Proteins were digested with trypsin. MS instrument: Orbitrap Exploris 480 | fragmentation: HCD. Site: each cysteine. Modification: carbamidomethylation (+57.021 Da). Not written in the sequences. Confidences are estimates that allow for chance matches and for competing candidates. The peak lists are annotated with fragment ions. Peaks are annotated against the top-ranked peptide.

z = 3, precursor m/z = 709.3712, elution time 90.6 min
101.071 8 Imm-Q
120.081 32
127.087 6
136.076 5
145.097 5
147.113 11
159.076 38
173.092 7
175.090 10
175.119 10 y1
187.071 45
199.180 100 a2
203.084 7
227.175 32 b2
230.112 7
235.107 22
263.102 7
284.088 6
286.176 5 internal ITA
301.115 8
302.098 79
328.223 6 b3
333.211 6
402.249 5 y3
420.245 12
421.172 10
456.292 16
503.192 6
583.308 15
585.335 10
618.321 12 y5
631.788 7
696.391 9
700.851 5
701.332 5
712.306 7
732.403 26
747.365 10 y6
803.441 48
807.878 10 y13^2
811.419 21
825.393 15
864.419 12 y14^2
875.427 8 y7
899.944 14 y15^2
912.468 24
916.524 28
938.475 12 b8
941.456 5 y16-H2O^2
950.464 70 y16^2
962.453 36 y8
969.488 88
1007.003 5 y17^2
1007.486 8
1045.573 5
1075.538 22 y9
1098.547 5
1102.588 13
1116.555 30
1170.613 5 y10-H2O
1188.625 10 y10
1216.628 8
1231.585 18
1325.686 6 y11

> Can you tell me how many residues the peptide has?
Length: 18 residues.

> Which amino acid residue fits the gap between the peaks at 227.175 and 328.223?
The observed gap, 101.048, agrees with the residue mass of threonine (T), 101.048.

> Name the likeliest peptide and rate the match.
LITALCEHLISQESELNR
Confidence: 99%
Probable co-eluting peptide: DADFGTDIYSSVK (2+, m/z 709.33): y1 147.113, b2 187.071, b3 302.098, y3 333.211, y4 420.245, y5 583.308, y6 696.391, y7 811.419, y8 912.468, y9 969.488, y10 1116.555, y11 1231.585